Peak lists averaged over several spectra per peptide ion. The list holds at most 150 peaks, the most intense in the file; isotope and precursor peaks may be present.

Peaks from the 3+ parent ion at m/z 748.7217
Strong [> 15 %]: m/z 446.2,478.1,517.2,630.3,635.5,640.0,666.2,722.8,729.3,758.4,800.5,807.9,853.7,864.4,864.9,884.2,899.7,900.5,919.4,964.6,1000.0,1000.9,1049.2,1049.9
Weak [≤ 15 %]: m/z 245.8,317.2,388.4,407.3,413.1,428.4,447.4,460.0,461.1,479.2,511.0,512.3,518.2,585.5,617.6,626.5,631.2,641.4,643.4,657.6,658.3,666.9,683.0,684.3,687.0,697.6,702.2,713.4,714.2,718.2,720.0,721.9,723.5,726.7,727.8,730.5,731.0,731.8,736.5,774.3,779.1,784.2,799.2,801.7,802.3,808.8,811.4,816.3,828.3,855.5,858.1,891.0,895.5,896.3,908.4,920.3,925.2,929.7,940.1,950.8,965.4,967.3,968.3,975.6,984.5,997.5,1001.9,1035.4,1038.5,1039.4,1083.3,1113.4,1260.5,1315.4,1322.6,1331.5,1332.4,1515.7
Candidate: EGGYAPNLGSNAEALAVIAEAVK (confidence 0.99)
Elemental formula: C98H158N26O34
Backbone bonds with an ion: 13 of 22
Protein match: Enolase (eno, P0A6P9)
Taxon: Escherichia coli
Residues whose order the peaks leave open: E1-Y4, P6-L8, G9-E13
Fragment ions: 807.9 = b17 2+, 1049.9 = b22 2+, 864.4 = b18 2+, 1000.0 = b21 2+, 884.2 = y18 2+, 899.7 = b19 2+, 729.3 = y7, 630.3 = y6, 446.2 = y4, 517.2 = y5, 666.2 = b14 2+, 800.5 = y8, 758.4 = b16 2+, 964.6 = b20 2+, 722.8 = b15 2+, 478.1 = b5, 919.4 = y19 2+, 631.2 = y6 iso1, 721.9 = y15 2+, 518.2 = y5 iso1, 802.3 = b8, 1331.5 = b14, 1332.4 = b14 iso1, 317.2 = y3, 447.4 = y4 iso1, 1515.7 = b16, 479.2 = b5 iso1, 895.5 = y9-H2O, 774.3 = a8, 1260.5 = b13, 984.5 = y10

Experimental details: This one is from Escherichia coli. Ion dissociation was performed by CID. Fragment masses are of low resolution, good to about 0.5 m/z.